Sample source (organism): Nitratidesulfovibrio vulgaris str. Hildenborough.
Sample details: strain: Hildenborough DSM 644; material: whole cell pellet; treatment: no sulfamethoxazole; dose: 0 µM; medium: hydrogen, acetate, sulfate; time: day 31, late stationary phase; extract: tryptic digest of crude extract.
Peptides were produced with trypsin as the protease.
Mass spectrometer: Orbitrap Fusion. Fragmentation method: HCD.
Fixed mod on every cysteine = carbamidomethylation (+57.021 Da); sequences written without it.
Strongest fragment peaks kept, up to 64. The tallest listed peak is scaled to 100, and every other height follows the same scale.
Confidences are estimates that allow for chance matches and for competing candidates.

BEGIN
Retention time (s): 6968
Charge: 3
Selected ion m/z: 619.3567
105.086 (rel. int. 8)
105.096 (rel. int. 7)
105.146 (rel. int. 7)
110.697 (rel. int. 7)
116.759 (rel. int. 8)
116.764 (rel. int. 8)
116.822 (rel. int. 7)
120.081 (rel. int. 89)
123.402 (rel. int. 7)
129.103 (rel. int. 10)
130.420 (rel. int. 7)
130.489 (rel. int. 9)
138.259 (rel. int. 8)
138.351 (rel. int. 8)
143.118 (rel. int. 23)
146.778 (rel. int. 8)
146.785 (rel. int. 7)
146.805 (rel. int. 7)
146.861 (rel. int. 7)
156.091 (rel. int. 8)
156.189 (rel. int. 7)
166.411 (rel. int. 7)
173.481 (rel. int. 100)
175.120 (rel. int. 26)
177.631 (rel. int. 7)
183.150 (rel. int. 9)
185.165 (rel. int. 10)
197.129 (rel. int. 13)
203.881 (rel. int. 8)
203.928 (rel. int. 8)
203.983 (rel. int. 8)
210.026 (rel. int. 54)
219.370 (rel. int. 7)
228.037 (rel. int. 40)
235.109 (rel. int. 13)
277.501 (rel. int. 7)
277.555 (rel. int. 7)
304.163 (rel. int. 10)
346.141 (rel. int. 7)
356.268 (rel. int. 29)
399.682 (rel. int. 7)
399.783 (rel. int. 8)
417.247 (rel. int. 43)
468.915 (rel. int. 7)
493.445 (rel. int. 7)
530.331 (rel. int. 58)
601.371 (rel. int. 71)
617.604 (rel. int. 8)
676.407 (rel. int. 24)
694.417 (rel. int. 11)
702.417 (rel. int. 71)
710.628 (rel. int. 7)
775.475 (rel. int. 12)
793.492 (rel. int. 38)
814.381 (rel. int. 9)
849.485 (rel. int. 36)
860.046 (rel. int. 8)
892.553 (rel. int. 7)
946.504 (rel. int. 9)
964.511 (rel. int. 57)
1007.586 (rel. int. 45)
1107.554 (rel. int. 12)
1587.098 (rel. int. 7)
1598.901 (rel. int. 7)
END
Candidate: VPIPTVSVVDFTAILER (0.99)
Chemical formula: C86H142N20O25
Monoisotopic mass: 1855.0455 Da
Precursor mass error: +1.5 ppm
Bonds covered: 11 of 16
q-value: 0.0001
Protein: Glyceraldehyde-3-phosphate dehydrogenase (gap-1, Q72EL3)
Labelled peaks: F immonium 120.081 | y5 601.371 | y6 702.417 | y4 530.331 | y8 964.511 | b10 1007.586 | y3 417.247 | b8 793.492 | y7 849.485 | y1 175.120 | b7-H2O 676.407 | b2 197.129 | b8-H2O 775.475 | b7 694.417 | y2 304.163 | y8-H2O 946.504 | b9 892.553